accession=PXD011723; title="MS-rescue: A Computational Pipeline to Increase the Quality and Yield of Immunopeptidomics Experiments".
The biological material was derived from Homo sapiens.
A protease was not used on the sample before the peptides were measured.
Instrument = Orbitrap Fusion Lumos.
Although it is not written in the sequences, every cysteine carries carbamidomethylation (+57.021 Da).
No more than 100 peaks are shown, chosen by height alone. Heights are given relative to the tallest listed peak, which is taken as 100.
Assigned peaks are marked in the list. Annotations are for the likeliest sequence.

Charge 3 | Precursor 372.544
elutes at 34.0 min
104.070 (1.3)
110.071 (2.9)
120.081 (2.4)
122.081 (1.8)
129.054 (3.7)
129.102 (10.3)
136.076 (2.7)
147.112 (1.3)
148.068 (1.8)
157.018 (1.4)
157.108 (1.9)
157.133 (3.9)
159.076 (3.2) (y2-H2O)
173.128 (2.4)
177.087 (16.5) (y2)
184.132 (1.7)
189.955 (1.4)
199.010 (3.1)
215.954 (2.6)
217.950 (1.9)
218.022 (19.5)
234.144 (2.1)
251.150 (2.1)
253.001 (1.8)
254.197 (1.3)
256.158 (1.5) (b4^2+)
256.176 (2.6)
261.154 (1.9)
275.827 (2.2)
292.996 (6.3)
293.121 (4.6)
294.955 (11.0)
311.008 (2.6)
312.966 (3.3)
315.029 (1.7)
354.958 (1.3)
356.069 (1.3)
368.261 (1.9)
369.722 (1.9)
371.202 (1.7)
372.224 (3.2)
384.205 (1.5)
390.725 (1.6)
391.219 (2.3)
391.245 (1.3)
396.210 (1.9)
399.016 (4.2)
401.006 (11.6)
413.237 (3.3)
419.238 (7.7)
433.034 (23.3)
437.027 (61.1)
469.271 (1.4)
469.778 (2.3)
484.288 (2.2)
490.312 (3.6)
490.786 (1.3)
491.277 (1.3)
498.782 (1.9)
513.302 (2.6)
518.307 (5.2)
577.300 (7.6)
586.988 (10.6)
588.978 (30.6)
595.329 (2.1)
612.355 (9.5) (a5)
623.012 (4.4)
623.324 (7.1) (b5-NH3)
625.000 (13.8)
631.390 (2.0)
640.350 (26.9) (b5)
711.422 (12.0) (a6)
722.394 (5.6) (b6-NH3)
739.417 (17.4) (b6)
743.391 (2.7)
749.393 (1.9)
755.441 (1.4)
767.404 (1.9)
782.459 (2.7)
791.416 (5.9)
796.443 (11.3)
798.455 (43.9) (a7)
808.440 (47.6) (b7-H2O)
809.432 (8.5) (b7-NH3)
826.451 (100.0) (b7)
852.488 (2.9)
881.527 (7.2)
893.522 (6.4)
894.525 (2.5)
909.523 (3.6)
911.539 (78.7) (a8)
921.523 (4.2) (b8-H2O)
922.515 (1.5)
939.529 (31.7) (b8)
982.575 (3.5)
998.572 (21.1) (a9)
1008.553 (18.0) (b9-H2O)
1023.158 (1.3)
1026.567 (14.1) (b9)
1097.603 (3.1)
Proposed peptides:
* RPRTEVSLSA, 99%
Mods: none | Elemental formula: C46H82N16O16 | Calculated mass: 1114.6095 Da | Share of listed intensity explained: 54% | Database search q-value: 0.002 | Protein match: Trafficking protein particle complex subunit 5 (TRAPPC5, Q8IUR0) | Organism: Homo sapiens | Order taken from the database: R1-T4